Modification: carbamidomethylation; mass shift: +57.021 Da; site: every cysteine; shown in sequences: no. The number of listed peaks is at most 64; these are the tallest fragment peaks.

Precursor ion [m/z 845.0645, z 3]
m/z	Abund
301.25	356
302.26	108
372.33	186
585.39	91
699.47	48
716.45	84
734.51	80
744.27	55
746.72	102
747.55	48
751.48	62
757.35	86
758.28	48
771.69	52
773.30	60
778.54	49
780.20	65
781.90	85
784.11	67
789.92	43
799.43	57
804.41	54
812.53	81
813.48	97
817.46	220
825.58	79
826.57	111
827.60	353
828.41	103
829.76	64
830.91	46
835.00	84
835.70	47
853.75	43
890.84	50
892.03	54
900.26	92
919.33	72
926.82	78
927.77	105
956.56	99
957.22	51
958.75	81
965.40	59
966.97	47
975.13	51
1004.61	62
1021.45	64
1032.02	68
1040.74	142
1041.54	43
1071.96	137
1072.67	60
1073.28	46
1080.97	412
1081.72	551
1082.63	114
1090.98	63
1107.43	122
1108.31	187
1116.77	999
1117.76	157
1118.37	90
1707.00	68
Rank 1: EEM[Oxidation]SQLTGQ[Deamidated]NSGDVNVEINVAPGK (0.60); or EEM[Oxidation]SQLTGQN[Deamidated]SGDVNVEINVAPGK (0.25); or EEM[Oxidation]SQLTGQNSGDVN[Deamidated]VEINVAPGK (0.05)
Positional isomers that this scan does not fully resolve.
Protein's organism: Homo sapiens
Precursor neutral mass: 2532.172 Da
Explained peaks (top candidate):
b21++ 1116.77
b20++ 1081.72
y3 301.25
y8 827.60
b7-H2O 817.46
b21-H2O++ 1108.31
y4 372.33
y10 1040.74
y8 13C 828.41
y6 585.39
y15++ 757.35
b6-H2O 716.45
y16-H2O++ 812.53
b6 734.51
b19++ 1032.02
b9 1021.45
b20-H2O++ 1072.67
b15++ 804.41
b18++ 975.13
y19++ 957.22
y10 13C 1041.54

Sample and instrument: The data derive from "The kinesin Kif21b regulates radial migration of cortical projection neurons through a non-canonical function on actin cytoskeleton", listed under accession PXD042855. Sample: Mus musculus. The study examines how the kinesin Kif21b controls radial migration of cortical projection neurons, including a role on the actin cytoskeleton. Kif21b was immunoprecipitated from embryonic day 18 mouse cortex, alongside control IgG, to identify interacting proteins by LC-MS/MS. Runs fall into two acquisition batches. The sample: material: brain cortex; time: embryonic day 18. The peptides result from digestion with trypsin. Peptides were fragmented with CID and the spectra were recorded on Orbitrap Exploris 480. Fragment tolerance: 0.5 m/z.